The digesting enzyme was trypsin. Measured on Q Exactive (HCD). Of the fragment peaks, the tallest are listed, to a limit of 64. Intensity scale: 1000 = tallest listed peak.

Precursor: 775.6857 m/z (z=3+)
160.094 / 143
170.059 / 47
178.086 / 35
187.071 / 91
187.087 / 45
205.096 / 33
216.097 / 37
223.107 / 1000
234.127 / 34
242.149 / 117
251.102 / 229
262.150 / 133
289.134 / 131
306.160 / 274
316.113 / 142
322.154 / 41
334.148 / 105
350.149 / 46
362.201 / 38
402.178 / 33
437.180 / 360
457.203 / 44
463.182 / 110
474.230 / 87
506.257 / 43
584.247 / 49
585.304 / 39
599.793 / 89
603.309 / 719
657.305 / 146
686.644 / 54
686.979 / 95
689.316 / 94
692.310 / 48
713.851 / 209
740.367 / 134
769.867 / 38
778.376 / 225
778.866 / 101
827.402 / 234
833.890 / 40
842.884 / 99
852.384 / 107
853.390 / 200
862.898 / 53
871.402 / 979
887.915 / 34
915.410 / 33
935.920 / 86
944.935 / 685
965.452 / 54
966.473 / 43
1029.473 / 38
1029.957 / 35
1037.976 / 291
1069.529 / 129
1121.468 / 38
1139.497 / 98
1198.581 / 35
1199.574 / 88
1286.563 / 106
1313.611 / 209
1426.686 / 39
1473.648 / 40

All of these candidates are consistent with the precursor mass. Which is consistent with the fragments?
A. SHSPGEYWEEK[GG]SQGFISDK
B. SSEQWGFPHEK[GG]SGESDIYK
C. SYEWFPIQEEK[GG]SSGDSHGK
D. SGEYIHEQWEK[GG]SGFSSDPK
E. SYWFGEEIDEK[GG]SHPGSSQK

Answer: E (SYWFGEEIDEK[GG]SHPGSSQK). Matched fragment ions of the b and y series: 1 for A, 0 for B, 2 for C, 1 for D and 20 for E.

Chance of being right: 99%
Fragment ions: 187.071 is int GE, 205.096 is int FG, 216.097 is int SQ, 223.107 is a(2), 251.102 is b(2), 316.113 is int GEE, 322.154 is int YW-CO, 350.149 is int YW, 362.201 is y(3), 437.180 is b(3), 457.203 is int PGSSQ, 463.182 is int FGEE, 506.257 is y(5), 584.247 is b(4), 585.304 is y(6)-H2O, 599.793 is y(10)(2+), 603.309 is y(6), 657.305 is y(11)(2+), 713.851 is y(12)(2+), 740.367 is y(7), 769.867 is y(13)-NH3(2+), 778.376 is y(13)(2+), 827.402 is y(8), 833.890 is y(14)-H2O(2+), 842.884 is y(14)(2+), 862.898 is y(15)-NH3(2+), 871.402 is y(15)(2+), 935.920 is y(16)-H2O(2+), 944.935 is y(16)(2+), 1029.473 is y(17)-NH3(2+), 1037.976 is y(17)(2+), 1069.529 is y(9), 1198.581 is y(10), 1313.611 is y(11), 1426.686 is y(12)